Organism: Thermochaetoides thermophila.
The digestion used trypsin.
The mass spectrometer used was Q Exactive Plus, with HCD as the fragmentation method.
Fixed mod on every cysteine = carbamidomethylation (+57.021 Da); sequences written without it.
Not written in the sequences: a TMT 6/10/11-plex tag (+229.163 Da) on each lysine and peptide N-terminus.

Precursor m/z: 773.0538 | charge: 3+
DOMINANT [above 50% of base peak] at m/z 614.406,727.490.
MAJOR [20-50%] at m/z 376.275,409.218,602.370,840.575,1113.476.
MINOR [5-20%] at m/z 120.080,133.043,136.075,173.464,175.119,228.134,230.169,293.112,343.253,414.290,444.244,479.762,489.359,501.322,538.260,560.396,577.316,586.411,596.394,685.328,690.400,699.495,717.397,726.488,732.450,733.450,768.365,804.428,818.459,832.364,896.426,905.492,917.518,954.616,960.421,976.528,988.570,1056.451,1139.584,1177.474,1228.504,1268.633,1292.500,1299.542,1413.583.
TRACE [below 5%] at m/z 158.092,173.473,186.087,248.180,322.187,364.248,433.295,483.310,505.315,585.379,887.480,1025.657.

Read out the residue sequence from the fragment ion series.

The uncharged mass of the precursor at m/z 773.0538 (3+) is 2316.140 Da.

y series (read from the C-terminus; start 19.018, water plus a proton):
y1 175.119: +156.101 = R
y2 322.187: +147.068 = F
y3 409.218: +87.031 = S
y4 538.260: +129.042 = E
y5 685.328: +147.068 = F
y6 832.364: +147.036 = M(+15.99)
y7 960.421: +128.057 = Q
y9 1177.474: +217.053 = perhaps C(+57.02) + G (order unknown)
y10 1292.500: +115.026 = D
Remaining mass between the last y ion and MH+: 1024.65 = a gap, left open

b series, read from the N-terminus, beginning at a proton (1.007):
b1 343.253: +342.246 = L/I with the terminal +229.16
b2 414.290: +71.037 = A
b3 501.322: +87.032 = S
b4 614.406: +113.084 = L/I
b5 727.490: +113.084 = L/I
b6 840.575: +113.085 = L/I
b7 954.616: +114.041 = N
b8 1025.657: +71.041 = A

So far the sequence reads LASLLLNAD<gap 217.053>QM[+15.9949]FESFR, with masses in place of the unread parts. Read L as L or I.

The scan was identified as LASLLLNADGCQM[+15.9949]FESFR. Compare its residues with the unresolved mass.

GC[+57.0215] accounts for the 217.053 gap (calc. 217.052).
Calculated mass 2316.145 Da; observed 2316.140 Da.

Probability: 0.99
Peak assignments: 120.080 (immonium F) | 133.043 (immonium C(cam)) | 158.092 (y1-NH3) | 175.119 (y1) | 186.087 (internal-NA) | 228.134 (internal-LN) | 230.169 (intact tag) | 322.187 (y2) | 343.253 (b1) | 409.218 (y3) | 414.290 (b2) | 483.310 (b3-H2O) | 501.322 (b3) | 538.260 (y4) | 586.411 (a4) | 596.394 (b4-H2O) | 614.406 (b4) | 685.328 (y5) | 699.495 (a5) | 727.490 (b5) | 768.365 (y6-CH4SO) | 832.364 (y6) | 840.575 (b6) | 896.426 (y7-CH4SO) | 954.616 (b7) | 960.421 (y7) | 1025.657 (b8) | 1056.451 (y8-CH4SO) | 1113.476 (y9-CH4SO) | 1177.474 (y9) | 1228.504 (y10-CH4SO) | 1292.500 (y10) | 1299.542 (y11-CH4SO) | 1413.583 (y12-CH4SO)